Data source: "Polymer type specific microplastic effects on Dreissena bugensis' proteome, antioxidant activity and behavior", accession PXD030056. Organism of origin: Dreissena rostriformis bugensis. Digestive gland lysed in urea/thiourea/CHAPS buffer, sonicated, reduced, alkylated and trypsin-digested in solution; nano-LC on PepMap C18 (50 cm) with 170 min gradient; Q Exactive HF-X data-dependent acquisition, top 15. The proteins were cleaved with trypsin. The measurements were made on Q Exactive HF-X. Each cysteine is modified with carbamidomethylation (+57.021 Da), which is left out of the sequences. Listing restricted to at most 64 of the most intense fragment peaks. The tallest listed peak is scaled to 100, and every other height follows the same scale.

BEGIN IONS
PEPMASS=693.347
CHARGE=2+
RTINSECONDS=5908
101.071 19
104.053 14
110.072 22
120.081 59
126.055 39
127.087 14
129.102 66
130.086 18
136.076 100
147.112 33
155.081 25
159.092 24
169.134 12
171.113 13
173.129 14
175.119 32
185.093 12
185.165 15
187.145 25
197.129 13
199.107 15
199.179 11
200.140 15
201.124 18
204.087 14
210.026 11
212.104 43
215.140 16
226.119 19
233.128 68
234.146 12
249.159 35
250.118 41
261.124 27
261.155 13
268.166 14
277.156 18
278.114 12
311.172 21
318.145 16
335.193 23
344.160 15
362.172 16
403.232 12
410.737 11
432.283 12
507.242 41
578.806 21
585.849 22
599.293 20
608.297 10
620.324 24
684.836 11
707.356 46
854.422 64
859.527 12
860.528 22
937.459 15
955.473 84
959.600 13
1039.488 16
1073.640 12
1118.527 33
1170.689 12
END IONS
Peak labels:
147.112: y1 +K
234.146: y2 +S
335.193: y3 +T
507.242: y5 +GD
620.324: y6 +I
707.356: y7 +S
854.422: y8 +F
955.473: y9 +T
1118.527: y10 +Y
608.297: y11++ +P
171.113: b2 +LG
268.166: b3 +P
129.102: y1-H2O
130.086: y1-NH3
937.459: y9-H2O
599.293: y11-H2O++
684.836: p-NH3++
318.145: int(GPY)
344.160: int(PYT-H2O)
362.172: int(PYT)
120.081: Imm-F
136.076: Imm-Y
Possible identities:
#1 LGPYTFSIGDTSK, almost certain, 99%
Calculated mass: 1384.6874 Da
Explained intensity: 47%
Cleavages seen: 10 of 12
Measured neutral mass: 1384.679 Da
Peptide ends: one end was not made by the enzyme